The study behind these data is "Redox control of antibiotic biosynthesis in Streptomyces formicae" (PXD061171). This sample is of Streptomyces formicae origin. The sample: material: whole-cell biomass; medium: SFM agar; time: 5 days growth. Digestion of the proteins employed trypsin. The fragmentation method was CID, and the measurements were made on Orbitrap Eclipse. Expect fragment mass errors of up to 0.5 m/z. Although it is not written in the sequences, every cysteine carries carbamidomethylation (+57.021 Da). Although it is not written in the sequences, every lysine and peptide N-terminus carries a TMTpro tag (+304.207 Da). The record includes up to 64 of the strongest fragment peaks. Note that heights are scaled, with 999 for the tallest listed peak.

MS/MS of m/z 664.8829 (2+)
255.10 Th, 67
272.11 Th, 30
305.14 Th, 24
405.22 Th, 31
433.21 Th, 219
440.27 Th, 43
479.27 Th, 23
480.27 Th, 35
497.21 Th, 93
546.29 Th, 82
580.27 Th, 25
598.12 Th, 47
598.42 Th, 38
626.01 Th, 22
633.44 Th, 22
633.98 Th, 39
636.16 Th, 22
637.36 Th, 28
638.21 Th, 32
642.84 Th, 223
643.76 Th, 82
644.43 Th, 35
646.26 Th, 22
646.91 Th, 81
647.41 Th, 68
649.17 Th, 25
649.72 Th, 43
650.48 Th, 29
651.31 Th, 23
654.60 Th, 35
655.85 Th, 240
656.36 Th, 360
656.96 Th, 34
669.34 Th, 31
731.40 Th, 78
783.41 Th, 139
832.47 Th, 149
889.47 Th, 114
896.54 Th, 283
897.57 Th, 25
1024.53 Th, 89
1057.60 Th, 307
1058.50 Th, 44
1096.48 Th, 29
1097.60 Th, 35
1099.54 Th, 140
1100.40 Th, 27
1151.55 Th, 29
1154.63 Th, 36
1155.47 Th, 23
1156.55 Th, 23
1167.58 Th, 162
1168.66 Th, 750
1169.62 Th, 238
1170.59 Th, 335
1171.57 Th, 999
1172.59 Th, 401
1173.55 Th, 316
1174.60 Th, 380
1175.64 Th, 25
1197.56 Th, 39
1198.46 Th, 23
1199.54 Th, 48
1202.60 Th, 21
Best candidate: QLNATGPAPR (99%)
PTMs: only the fixed ones; Mass error: -1.5 ppm; Share of listed intensity explained: 28%; Backbone bonds with an ion: 8 of 9
Ion assignments:
y2 +PR: 272.11
y4 +PA: 440.27
y5 +G: 497.21
y6 +T: 598.42
y7 +A: 669.34
y8 +N: 783.41
y9 +L: 896.54
b1 +Q: 433.21
b2 +L: 546.29
b4 +NA: 731.40
b5 +T: 832.47
b6 +G: 889.47
b8 +PA: 1057.60
b9 +P: 1154.63
y2-NH3: 255.10
y5-H2O: 479.27
y5-NH3: 480.27
y6-H2O: 580.27
a1: 405.22
precursor-H2O 2+: 655.85
y9 iso1: 897.57
b8 iso1: 1058.50
b9 iso1: 1155.47